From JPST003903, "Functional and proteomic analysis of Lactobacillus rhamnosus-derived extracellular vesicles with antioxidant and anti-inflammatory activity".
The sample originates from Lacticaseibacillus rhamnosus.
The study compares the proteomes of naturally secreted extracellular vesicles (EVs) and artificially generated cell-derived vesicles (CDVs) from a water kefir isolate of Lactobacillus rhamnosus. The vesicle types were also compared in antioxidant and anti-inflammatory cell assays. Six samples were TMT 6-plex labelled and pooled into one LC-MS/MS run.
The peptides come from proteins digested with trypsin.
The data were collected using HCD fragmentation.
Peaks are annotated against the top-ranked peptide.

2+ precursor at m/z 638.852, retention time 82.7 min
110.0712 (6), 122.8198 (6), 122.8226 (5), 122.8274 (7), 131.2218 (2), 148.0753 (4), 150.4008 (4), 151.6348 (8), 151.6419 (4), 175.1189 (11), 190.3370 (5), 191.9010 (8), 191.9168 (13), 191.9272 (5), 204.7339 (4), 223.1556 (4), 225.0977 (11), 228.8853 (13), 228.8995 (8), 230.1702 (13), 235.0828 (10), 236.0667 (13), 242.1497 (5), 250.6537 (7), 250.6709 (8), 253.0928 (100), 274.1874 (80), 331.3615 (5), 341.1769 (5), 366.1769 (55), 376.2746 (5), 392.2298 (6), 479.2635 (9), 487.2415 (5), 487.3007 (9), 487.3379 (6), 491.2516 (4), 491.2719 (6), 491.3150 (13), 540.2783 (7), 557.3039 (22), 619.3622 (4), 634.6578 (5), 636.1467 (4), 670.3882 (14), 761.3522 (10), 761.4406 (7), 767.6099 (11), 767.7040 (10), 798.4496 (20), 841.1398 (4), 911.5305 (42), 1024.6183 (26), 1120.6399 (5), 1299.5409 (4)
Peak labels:
110.0712	H immonium
175.1189	y1
225.0977	a2
235.0828	b2-H2O
242.1497	int. LQ
253.0928	b2
274.1874	y2
366.1769	b3
479.2635	b4
540.2783	y5-NH3
557.3039	y5
670.3882	y6
798.4496	y7
911.5305	y8
1024.6183	y9
Peptide: DHLLQLPADVR
Est. probability: 0.99
Runners-up: -
Mods: none; Molecular formula: C56H93N17O17; Monoisotopic mass: 1275.6935 Da; Matched intensity: 61%; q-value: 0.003; Residues whose order the peaks leave open: D1-H2, P7-D9